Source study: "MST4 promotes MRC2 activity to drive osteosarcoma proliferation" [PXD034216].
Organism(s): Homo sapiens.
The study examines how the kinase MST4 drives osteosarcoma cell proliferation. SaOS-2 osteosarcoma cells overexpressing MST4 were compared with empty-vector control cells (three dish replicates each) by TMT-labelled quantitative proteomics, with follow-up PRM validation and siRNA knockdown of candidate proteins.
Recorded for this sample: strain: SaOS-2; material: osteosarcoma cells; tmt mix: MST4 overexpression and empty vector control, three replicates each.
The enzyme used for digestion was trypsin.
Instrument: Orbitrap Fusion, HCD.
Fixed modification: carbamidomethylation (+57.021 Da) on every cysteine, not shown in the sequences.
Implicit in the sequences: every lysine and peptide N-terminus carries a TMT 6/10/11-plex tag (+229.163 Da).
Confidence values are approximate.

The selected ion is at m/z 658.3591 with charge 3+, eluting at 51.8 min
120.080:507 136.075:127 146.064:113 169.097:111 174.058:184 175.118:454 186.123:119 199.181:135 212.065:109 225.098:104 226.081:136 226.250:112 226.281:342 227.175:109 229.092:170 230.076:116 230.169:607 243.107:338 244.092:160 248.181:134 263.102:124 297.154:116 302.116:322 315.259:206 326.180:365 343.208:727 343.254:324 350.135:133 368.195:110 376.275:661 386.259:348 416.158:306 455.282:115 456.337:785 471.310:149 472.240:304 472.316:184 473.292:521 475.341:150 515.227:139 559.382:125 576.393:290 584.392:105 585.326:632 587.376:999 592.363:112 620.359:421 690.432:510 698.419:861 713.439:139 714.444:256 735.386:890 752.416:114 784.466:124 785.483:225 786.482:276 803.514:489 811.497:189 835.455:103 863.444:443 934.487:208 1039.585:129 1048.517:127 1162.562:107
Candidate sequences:
#1 GVSFDQANNLLIEPAR (99%)
Modifications: only the fixed ones | Formula: C84[13C]4H142N23[15N]O27 | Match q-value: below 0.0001 | Protein match: Protein scribble homolog (SCRIB, Q14160) | Residues the ladder does not order: G1-V2, I12-E13, P14-A15
What each peak is: {"120.080": "Imm-F", "175.118": "y1", "230.169": "whole tag", "326.180": "y3-NH3", "343.208": "y3", "350.135": "int. SFD", "386.259": "b2", "455.282": "b3-H2O", "473.292": "b3", "585.326": "y5", "592.363": "a4", "620.359": "b4", "698.419": "y6", "735.386": "b5", "811.497": "y7", "863.444": "b6", "934.487": "b7", "1039.585": "y9", "1048.517": "b8", "1162.562": "b9"}